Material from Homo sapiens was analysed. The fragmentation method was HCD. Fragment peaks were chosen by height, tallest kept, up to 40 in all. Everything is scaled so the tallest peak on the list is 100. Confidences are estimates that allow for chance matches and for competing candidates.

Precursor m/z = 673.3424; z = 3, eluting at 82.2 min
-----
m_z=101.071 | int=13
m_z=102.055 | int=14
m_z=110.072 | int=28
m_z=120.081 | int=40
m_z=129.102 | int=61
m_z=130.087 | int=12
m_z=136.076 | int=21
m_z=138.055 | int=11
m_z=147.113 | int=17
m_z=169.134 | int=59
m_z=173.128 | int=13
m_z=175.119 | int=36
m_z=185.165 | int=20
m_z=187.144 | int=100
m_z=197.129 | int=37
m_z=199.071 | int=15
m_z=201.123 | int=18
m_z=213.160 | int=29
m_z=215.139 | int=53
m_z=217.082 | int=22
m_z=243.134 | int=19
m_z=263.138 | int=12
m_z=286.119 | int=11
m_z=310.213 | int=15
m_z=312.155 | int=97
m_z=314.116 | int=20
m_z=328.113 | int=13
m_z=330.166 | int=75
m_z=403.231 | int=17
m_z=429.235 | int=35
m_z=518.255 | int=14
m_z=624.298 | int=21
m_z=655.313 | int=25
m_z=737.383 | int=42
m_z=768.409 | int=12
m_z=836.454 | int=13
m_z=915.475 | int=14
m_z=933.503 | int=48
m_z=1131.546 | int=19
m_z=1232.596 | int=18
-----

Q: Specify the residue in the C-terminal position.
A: R = arginine.

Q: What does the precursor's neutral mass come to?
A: The neutral mass is 2017.005 Da, from (m/z − 1.00728) × 3.

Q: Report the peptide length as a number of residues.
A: 17 residues.

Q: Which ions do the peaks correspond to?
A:
ion	m/z
a2	187.144
int(ESL-18)	312.155
int(ESL)	330.166
b2	215.139
imm F	120.081
b2-18	197.129
y1	175.119
imm H	110.072
y5	655.313
y9	1131.546
y10	1232.596
y3	403.231
b3-18	310.213
y4	518.255
imm E	102.055
y7	915.475
y6	768.409

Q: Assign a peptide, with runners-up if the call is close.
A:
1. TLIEESLTSEFIHDIDR (very strong, 99%)

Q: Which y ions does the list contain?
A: y1, y3, y4, y5, y6, y7, y9 and y10.